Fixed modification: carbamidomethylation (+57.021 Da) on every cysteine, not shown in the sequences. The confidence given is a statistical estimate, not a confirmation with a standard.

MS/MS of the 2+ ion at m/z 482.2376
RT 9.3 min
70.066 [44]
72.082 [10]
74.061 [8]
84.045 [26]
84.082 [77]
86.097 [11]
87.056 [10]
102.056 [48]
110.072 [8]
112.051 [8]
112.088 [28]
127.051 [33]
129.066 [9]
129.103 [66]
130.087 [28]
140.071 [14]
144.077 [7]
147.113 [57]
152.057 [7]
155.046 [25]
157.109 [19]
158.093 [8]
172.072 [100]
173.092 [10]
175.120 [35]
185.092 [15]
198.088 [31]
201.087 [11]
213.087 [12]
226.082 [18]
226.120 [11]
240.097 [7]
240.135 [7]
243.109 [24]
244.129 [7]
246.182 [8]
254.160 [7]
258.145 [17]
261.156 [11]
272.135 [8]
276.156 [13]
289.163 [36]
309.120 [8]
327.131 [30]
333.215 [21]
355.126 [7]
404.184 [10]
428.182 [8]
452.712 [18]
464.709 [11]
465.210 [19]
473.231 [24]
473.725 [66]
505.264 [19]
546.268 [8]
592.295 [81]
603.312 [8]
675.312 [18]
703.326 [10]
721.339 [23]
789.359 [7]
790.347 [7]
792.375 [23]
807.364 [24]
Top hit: RPYEENR
Estimated confidence: 99%
Elemental formula: C40H62N14O14
Explained intensity: 31%
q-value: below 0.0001
Protein's organism: Homo sapiens
Measured neutral mass: 962.461 Da
Residues whose order the peaks leave open: Y3-E4
Fragment matches: 473.73 parent-NH3(2+) | 102.06 immonium E | 70.07 immonium P | 289.16 y(2) | 175.12 y(1) | 112.09 immonium R-NH3 | 84.05 immonium E-H2O | 807.36 y(6) | 473.23 parent-H2O(2+) | 157.11 y(1)-H2O | 675.31 b(5) | 87.06 immonium N | 404.18 y(6)(2+) | 158.09 y(1)-NH3 | 272.14 y(2)-NH3 | 546.27 b(4) | 254.16 b(2) | 789.36 b(6)

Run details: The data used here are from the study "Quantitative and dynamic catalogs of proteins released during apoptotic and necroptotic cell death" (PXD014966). The sample analysed here came from Homo sapiens. Sample details: time: 7 h; method: label-free. Digestion enzyme: trypsin. These are HCD spectra.